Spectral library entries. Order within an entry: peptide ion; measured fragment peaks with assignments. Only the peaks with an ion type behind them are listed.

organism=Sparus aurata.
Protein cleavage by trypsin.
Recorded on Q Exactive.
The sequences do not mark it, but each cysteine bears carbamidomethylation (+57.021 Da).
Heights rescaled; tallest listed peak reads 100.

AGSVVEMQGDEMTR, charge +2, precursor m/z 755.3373
159.113(22) "internal-SV-CO"
175.118(24) "y1"
187.108(21) "internal-SV"
198.087(42) "b3-H2O"
216.098(38) "b3"
276.167(20) "y2"
287.171(21) "a4"
297.155(60) "b4-H2O"
315.166(44) "b4"
536.247(33) "y4"
708.296(71) "y6"
819.325(19) "y7-NH3"
836.356(63) "y7"
967.392(79) "y8"
1096.442(100) "y9"
1195.512(64) "y10"
Assignment confidence: secure